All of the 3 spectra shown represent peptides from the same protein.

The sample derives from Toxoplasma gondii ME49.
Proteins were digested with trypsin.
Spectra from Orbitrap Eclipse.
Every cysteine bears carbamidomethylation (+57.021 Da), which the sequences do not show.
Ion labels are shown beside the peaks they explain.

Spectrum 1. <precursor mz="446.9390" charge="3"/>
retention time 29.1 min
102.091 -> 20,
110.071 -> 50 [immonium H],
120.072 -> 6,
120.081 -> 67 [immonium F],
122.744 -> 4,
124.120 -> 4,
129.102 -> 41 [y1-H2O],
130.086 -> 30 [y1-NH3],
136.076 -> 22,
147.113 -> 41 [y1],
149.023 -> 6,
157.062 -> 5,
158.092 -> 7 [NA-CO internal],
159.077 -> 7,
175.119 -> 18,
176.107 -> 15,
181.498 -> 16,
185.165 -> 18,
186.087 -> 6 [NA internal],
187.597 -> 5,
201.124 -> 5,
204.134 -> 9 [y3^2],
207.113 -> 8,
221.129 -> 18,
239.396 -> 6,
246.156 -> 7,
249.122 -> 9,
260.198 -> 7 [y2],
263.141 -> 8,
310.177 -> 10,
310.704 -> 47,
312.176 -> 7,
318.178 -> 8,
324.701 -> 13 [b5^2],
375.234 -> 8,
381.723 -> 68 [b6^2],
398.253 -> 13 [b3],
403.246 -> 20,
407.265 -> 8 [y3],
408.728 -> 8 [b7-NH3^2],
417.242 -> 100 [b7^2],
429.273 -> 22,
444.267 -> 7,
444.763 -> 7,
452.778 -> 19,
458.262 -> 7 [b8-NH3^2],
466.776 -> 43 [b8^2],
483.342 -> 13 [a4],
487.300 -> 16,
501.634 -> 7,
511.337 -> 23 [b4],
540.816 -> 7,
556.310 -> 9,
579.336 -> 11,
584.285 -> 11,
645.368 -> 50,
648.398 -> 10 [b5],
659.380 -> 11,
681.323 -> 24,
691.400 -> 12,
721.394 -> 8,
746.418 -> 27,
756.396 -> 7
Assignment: LRQLHNAVFIK (99%)

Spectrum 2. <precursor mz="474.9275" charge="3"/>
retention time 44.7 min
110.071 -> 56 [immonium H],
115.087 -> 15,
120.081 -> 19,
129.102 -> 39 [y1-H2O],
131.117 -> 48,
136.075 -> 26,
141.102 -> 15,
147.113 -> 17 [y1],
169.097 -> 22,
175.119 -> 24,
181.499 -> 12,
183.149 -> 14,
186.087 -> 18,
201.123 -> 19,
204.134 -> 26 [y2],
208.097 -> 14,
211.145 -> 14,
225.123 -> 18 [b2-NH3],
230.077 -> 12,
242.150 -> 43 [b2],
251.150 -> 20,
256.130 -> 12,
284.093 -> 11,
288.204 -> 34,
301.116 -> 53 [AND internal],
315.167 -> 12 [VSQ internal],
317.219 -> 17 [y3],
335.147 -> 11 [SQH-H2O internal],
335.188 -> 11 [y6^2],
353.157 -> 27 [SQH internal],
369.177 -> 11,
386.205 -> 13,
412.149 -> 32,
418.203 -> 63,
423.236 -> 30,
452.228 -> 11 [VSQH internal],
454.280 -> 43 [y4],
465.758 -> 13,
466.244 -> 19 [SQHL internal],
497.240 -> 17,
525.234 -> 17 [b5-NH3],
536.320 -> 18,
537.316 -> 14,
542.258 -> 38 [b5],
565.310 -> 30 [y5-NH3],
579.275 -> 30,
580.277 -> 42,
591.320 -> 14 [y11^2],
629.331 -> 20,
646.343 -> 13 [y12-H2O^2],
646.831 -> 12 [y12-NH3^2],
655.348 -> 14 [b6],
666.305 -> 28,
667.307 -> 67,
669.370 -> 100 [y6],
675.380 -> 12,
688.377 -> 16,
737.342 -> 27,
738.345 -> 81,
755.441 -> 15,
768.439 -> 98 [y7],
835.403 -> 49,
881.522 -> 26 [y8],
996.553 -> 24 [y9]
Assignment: LQANDIVSQHLGK (99%)

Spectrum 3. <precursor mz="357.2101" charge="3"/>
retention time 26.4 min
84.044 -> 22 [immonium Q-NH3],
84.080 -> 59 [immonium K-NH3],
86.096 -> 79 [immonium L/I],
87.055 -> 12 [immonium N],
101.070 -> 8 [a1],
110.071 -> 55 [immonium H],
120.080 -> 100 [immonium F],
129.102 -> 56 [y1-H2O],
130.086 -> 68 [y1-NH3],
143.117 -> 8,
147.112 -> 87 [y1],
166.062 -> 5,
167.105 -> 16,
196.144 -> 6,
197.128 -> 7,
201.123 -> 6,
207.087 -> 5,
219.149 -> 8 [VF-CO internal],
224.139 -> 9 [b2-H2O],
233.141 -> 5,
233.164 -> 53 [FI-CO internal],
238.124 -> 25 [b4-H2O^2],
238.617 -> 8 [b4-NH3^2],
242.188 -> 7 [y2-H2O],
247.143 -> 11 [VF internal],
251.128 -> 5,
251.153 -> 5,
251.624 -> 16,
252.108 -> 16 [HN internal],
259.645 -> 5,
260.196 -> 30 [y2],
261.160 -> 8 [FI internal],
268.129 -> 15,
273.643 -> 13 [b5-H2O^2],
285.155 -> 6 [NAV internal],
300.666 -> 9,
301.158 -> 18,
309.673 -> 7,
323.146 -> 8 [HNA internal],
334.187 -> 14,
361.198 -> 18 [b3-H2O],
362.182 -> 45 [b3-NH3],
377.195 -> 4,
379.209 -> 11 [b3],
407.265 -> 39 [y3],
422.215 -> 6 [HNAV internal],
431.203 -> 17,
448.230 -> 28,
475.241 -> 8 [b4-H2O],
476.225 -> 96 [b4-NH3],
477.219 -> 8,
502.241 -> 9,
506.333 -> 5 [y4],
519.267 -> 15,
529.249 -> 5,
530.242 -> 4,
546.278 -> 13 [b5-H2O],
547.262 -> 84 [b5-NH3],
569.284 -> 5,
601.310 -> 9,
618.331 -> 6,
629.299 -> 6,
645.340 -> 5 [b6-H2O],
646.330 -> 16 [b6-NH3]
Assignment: QLHNAVFIK (99%)

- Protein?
  Ribosomal protein RPL7 (RPL7, A0A125YUF7).

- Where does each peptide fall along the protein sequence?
  LRQLHNAVFIK (118-128), QLHNAVFIK (120-128), LQANDIVSQHLGK (177-189).

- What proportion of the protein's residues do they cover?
  24 of the 258 residues, or 9%.